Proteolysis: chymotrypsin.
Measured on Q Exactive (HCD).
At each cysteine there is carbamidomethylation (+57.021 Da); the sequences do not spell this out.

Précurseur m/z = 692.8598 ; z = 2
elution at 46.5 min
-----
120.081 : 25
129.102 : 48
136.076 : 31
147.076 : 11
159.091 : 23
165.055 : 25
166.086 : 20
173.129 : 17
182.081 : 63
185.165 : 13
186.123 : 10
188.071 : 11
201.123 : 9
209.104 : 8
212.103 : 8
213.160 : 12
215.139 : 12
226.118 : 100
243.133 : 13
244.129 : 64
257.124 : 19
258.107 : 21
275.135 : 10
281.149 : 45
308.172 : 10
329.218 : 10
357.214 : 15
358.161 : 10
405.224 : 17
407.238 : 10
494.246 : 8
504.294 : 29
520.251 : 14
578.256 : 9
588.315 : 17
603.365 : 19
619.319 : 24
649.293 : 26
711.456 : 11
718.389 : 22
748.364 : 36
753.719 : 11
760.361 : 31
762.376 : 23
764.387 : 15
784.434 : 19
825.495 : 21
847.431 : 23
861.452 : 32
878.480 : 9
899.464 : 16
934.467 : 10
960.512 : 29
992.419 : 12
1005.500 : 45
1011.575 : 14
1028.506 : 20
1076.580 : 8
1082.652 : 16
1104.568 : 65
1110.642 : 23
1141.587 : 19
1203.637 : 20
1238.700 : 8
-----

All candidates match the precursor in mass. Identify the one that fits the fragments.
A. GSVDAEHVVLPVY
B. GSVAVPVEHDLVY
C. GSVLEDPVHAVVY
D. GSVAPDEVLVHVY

Option: C; peptide: GSVLEDPVHAVVY. Matched b and y ions: 6 for A, 6 for B, 13 for C and 6 for D.

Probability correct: 0.99
Explained peaks:
136.076  Imm-Y
182.081  y(1)
185.165  internal-VL-CO
209.104  internal-HA
213.160  internal-VL
215.139  internal-LE-CO
226.118  b(3)-H2O
243.133  internal-LE
244.129  b(3)
281.149  y(2)
308.172  internal-VHA
329.218  a(4)
357.214  b(4)
358.161  internal-LED
405.224  internal-PVHA
407.238  internal-VHAV
494.246  b(10)-H2O++
504.294  internal-PVHAV
588.315  y(5)
603.365  internal-PVHAVV
784.434  y(7)
899.464  y(8)
934.467  b(9)
1005.500  b(10)
1028.506  y(9)
1076.580  a(11)
1104.568  b(11)
1141.587  y(10)
1203.637  b(12)